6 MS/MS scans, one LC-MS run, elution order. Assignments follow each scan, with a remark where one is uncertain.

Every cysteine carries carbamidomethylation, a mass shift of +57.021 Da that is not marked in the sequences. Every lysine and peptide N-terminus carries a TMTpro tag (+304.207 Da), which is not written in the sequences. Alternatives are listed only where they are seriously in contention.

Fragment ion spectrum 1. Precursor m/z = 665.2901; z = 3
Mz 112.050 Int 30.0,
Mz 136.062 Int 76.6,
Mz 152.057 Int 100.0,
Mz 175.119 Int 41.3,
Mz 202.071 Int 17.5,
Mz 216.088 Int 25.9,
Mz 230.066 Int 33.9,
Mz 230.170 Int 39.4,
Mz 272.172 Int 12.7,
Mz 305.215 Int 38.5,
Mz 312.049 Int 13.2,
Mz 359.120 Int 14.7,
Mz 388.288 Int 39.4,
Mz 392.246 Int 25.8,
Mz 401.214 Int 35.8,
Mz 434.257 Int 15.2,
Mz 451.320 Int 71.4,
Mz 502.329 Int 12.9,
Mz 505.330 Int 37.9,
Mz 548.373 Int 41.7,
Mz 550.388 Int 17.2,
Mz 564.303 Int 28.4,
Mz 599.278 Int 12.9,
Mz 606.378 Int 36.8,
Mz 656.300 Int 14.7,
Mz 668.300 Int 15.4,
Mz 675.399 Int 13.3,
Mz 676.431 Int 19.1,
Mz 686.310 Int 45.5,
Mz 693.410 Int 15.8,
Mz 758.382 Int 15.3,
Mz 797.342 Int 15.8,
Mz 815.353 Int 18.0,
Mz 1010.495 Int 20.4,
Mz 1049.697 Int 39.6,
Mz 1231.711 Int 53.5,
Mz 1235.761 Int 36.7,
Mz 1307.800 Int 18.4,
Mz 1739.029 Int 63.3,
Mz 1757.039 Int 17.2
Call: SLTSSDDAESS[Phospho]EPER (90%) or SLTSSDDAES[Phospho]SEPER (5%)
Localization is not certain.
Explained intensity: 28%; Observed mass: 1992.848 Da
Annotation (top candidate):
175.119 → y1
305.215 → whole tag
392.246 → b1
401.214 → y3
505.330 → b2
599.278 → y5-H3PO4
606.378 → b3
675.399 → b4-H2O
686.310 → y6-H3PO4
693.410 → b4
815.353 → y7-H3PO4
1010.495 → b7

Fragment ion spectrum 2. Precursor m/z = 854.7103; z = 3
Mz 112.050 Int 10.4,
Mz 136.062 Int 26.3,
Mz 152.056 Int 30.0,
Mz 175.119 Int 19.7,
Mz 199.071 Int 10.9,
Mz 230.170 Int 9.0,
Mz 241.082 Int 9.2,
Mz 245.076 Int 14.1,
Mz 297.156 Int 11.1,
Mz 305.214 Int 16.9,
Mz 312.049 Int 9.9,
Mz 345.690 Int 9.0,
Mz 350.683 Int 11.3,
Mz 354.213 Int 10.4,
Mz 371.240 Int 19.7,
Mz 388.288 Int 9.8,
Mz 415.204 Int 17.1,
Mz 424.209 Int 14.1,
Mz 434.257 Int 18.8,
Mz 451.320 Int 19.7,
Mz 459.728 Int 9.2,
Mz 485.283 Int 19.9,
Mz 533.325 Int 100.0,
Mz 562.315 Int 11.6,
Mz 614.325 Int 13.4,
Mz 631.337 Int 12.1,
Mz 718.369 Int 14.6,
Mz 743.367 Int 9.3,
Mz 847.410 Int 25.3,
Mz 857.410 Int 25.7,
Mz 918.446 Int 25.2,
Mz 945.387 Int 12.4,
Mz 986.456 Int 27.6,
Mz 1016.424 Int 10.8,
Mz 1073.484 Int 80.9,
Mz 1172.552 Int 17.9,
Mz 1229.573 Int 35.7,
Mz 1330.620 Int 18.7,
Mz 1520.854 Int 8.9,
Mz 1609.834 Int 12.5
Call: EQS[Phospho]SEASETGVSENEENPVR (70%) or EQSS[Phospho]EASETGVSENEENPVR (25%)
Localization is not certain.
Observed mass: 2561.109 Da
Annotation (top candidate):
175.119 → y1
305.214 → whole tag
354.213 → y3-NH3
371.240 → y3
434.257 → b1
485.283 → y4
562.315 → b2
614.325 → y5
631.337 → b3-H3PO4
718.369 → b4-H3PO4
743.367 → y6
847.410 → b5-H3PO4
857.410 → y7
918.446 → b6-H3PO4
945.387 → b5
986.456 → y8
1016.424 → b6
1073.484 → y9
1172.552 → y10
1229.573 → y11
1330.620 → y12

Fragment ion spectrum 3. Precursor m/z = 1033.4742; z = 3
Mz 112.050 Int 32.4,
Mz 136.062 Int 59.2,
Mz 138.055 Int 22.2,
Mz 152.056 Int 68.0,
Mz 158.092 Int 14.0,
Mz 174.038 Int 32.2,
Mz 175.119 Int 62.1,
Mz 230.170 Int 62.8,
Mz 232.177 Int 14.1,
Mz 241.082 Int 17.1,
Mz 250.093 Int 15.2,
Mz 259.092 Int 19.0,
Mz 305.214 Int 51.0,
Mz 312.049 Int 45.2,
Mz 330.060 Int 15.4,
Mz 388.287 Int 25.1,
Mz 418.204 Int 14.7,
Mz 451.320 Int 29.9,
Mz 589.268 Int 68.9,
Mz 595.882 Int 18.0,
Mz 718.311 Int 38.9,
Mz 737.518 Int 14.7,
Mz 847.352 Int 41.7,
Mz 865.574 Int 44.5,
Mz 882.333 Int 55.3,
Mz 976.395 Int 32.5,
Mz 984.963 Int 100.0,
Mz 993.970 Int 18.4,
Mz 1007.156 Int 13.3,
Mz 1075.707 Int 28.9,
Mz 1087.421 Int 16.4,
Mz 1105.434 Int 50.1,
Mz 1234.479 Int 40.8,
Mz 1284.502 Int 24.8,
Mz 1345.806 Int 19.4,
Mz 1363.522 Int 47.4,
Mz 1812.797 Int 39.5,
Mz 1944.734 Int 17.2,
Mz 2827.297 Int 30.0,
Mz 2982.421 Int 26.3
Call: KAGPLGGS[Phospho]SYEEEEEEEGGGGGER (55%) or KAGPLGGSS[Phospho]YEEEEEEEGGGGGER (45%)
Localization is not certain.
Observed mass: 3097.401 Da
Annotation (top candidate):
158.092 → y1-NH3
175.119 → y1
305.214 → whole tag
418.204 → y4
589.268 → y7
718.311 → y8
737.518 → b1
847.352 → y9
865.574 → b3
976.395 → y10
1075.707 → b5
1087.421 → y11-H2O
1105.434 → y11
1234.479 → y12
1345.806 → b9-H3PO4
1363.522 → y13

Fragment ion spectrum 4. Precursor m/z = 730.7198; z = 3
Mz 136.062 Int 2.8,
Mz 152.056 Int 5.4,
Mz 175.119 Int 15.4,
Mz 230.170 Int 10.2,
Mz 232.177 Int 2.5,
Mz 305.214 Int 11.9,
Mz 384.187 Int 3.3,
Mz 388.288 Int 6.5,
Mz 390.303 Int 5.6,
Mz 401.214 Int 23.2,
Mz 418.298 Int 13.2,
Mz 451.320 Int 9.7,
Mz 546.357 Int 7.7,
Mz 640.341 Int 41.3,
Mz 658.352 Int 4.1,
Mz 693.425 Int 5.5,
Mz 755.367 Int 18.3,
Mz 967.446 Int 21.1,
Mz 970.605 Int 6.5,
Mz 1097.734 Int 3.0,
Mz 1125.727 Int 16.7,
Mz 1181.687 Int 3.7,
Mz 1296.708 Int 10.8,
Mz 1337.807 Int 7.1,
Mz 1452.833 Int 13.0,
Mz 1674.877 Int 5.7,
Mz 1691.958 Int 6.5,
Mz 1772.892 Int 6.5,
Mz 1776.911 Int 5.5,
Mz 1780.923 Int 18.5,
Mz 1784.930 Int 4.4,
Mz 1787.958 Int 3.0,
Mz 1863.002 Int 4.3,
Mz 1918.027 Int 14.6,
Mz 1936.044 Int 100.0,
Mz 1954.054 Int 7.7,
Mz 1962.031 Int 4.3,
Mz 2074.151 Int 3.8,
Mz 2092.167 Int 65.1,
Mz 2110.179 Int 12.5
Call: IQFKPDDGIS[Phospho]PER (99%)
Explained intensity: 41%; Observed mass: 2189.138 Da
Annotation:
175.119 → y1
305.214 → whole tag
384.187 → y3-NH3
390.303 → a1
401.214 → y3
418.298 → b1
546.357 → b2
640.341 → y6-H3PO4
693.425 → b3
755.367 → y7-H3PO4
967.446 → y9-H3PO4
1097.734 → a4
1125.727 → b4
1337.807 → b6
1452.833 → b7
1674.877 → y12-H3PO4
1691.958 → b10-H3PO4

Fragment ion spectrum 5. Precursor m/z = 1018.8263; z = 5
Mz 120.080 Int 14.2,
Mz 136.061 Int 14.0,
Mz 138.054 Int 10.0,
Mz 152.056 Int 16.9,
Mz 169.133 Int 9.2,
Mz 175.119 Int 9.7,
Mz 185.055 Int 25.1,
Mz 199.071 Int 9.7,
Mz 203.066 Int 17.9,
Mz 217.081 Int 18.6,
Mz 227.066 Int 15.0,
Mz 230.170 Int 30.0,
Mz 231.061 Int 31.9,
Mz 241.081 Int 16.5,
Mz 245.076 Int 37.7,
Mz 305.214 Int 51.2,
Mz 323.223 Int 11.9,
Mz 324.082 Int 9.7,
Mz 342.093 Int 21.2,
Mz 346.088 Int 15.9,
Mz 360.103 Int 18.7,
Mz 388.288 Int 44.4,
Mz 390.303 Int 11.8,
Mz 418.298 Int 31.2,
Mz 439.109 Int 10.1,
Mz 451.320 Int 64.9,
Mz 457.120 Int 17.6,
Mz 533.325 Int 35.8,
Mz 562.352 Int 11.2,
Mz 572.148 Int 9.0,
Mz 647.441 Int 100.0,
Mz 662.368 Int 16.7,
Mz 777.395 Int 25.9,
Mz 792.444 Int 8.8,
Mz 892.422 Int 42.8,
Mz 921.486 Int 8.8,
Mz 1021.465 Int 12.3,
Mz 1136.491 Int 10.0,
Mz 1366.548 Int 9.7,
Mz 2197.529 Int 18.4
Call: LDEDDEDDDEDDEDDEDDDDDDFDEEETEEKVPVK (90%)
Explained intensity: 70%; Observed mass: 5089.095 Da
Annotation:
120.080 → imm F
203.066 → int DD-CO
217.081 → int DE-CO
227.066 → int DE-H2O
231.061 → int DD
245.076 → int DE
305.214 → whole tag
342.093 → int DED-H2O
346.088 → int DDD
360.103 → int DED
390.303 → a1
418.298 → b1
451.320 → y1
533.325 → b2
562.352 → int EK
647.441 → y3
662.368 → b3
777.395 → b4
792.444 → int TEEK
892.422 → b5
1021.465 → b6
1136.491 → b7
1366.548 → b9

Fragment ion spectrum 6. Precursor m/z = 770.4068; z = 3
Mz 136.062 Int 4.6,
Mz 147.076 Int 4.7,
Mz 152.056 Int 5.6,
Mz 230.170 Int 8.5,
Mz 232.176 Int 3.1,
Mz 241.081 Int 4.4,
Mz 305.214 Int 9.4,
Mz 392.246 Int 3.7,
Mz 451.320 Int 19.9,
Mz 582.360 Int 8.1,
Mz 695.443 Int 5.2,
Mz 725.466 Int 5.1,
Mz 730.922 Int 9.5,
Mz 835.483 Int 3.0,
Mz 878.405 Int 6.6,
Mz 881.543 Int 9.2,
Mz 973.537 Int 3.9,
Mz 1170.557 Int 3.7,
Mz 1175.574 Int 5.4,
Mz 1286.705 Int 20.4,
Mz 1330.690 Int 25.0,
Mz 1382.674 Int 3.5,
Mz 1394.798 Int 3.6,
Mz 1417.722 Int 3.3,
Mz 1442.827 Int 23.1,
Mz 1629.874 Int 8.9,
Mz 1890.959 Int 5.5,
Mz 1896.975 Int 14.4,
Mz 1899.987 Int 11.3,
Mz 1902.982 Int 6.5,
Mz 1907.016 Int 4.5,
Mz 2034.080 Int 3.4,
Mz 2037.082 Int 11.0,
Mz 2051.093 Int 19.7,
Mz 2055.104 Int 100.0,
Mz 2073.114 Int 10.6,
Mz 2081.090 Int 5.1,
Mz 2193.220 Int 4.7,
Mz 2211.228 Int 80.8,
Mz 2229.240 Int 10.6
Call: SVS[Phospho]QERLEDSVLMK (95%)
Explained intensity: 20%; Observed mass: 2308.199 Da
Annotation:
305.214 → whole tag
392.246 → b1
451.320 → y1
582.360 → y2
695.443 → y3
881.543 → y5
973.537 → b6-H3PO4
1330.690 → b9-H3PO4
1394.798 → y9
1417.722 → b10-H3PO4
1629.874 → b12-H3PO4

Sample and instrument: The biological material was derived from Mus musculus. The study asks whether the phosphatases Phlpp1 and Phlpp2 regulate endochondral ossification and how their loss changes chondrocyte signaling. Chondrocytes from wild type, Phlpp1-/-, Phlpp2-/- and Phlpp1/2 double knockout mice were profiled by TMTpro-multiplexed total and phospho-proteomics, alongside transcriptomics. Recorded for this sample: material: chondrocytes; extract: phosphopeptide enriched (Fe-NTA); fraction: 06. Proteolytic enzyme: trypsin. Instrument | Orbitrap Fusion Lumos.